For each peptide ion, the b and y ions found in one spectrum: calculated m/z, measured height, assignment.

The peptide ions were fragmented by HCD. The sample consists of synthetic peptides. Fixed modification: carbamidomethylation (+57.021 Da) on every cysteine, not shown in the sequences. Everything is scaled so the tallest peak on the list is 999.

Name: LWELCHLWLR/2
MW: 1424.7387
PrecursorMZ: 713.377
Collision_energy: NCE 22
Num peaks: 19
175.119 249 y1
288.203 175 y2
300.171 738 b2
429.213 593 b3
474.282 452 y3
499.274 68 y7++
542.297 178 b4
563.795 999 y8++
587.366 236 y4
656.835 798 y9++
702.328 72 b5
724.425 439 y5
839.387 164 b6
884.456 700 y6
952.471 375 b7
997.540 631 y7
1126.583 962 y8
1138.550 191 b8
1251.634 287 b9

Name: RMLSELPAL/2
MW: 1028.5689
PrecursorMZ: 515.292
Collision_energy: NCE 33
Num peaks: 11
132.102 136 y1
203.139 48 y2
300.192 387 y3
365.699 14 b6++
401.233 13 b3
413.276 9 y4
488.265 18 b4
617.308 712 b5
730.392 999 b6
827.444 9 b7
898.482 202 b8

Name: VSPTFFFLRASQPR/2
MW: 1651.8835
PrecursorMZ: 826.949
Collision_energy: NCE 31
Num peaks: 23
175.119 370 y1
187.108 180 b2
272.172 628 y2
385.208 97 b4
400.230 134 y3
487.262 214 y4
487.780 65 y8++
532.277 107 b5
558.299 507 y5
561.314 134 y9++
634.849 154 y10++
679.345 76 b6
685.372 52 y11++
714.401 82 y6
733.899 999 y12++
777.415 390 y13++
1095.599 191 b9
1121.621 65 y9
1166.636 71 b10
1253.668 88 b11
1268.690 56 y10
1381.726 550 b12
1478.779 97 b13

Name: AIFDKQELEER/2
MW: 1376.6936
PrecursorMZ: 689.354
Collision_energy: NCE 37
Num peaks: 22
175.119 547 y1
185.128 624 b2
304.162 719 y2
332.197 39 b3
433.204 185 y3
447.224 39 b4
466.246 233 y7++
523.759 127 y8++
546.288 508 y4
575.319 10 b5
597.293 228 y9++
602.298 15 b10++
653.836 36 y10++
675.331 709 y5
703.377 46 b6
803.389 999 y6
832.420 27 b7
931.484 711 y7
945.504 6 b8
1046.511 591 y8
1193.580 643 y9
1306.664 11 y10

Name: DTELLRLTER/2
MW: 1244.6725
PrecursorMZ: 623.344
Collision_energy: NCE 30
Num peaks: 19
175.119 240 y1
217.082 44 b2
304.162 16 y2
337.701 7 y5++
346.124 80 b3
394.243 9 y6++
405.209 31 y3
450.785 133 y7++
459.209 45 b4
515.306 24 y8++
518.293 58 y4
565.830 999 y9++
572.293 11 b5
674.394 4 y5
728.394 22 b6
787.478 5 y6
841.478 10 b7
942.525 12 b8
1071.568 101 b9

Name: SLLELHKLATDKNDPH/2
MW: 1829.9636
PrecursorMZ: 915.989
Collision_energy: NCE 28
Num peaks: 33
156.077 225 y1
201.123 44 b2
253.130 999 y2
314.207 45 b3
368.156 38 y3
443.250 93 b4
482.199 36 y4
556.334 35 b5
610.294 118 y5
638.326 74 y11++
693.393 132 b6
694.868 71 y12++
725.321 29 y6
732.414 14 b13++
759.389 49 y13++
789.928 143 b14++
815.931 47 y14++
821.488 145 b7
826.369 61 y7
838.454 88 b15++
897.406 125 y8
934.572 126 b8
1005.609 82 b9
1010.490 159 y9
1106.657 27 b10
1138.585 130 y10
1221.684 102 b11
1275.644 85 y11
1349.779 37 b12
1388.728 22 y12
1463.822 19 b13
1517.771 17 y13
1578.849 434 b14

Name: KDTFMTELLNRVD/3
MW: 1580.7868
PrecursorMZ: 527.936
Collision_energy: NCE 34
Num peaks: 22
134.045 79 y1
195.111 8 y3++
233.113 20 y2
244.129 127 b2
308.674 43 y5++
345.177 53 b3
362.670 19 b6++
365.216 22 y6++
389.214 92 y3
427.192 7 b7++
492.245 203 b4
503.257 972 y4
616.341 999 y5
623.286 191 b5
675.348 82 b11++
724.333 93 b6
724.882 8 b12++
729.425 456 y6
853.376 320 b7
858.468 139 y7
959.516 59 y8
966.460 94 b8